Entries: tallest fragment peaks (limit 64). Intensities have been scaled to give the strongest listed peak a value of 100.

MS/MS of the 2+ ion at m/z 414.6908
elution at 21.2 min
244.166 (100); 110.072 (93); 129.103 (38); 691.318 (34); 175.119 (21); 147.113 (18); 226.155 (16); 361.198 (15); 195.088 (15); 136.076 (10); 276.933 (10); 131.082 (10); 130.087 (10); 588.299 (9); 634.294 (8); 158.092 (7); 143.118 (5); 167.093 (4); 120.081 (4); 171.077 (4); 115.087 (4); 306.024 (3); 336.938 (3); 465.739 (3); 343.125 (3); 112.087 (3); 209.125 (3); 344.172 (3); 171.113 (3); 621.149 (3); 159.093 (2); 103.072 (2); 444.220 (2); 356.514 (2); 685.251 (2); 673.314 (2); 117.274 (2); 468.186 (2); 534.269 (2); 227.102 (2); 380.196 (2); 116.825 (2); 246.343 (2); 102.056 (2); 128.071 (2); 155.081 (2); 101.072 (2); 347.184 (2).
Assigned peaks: [(175.119, "y1"), (361.198, "y2"), (634.294, "y5"), (691.318, "y6"), (195.088, "b2"), (468.186, "b5"), (158.092, "y1-NH3"), (344.172, "y2-NH3"), (167.093, "a2"), (102.056, "imm(E)"), (110.072, "imm(H)"), (112.087, "imm(R-NH3)"), (159.093, "imm(W)")]
Top hit: HGSGEWR (prob. 0.90)
Elemental formula: C35H49N13O11
Monoisotopic mass: 827.3674 Da
Matched intensity: 42%
Source protein: Interferon regulatory factor 2-binding protein 1 (IRF2BP1, Q8IU81)
Taxon: Homo sapiens

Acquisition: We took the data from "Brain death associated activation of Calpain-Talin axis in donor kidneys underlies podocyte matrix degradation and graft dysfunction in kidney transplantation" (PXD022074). organism=Homo sapiens. Recorded for this sample: run type: fraction series; material: kidney cortex biopsy, pooled; fraction: gel slice 11. The protein sample was treated with trypsin for digestion. Analysis was carried out on Q Exactive HF.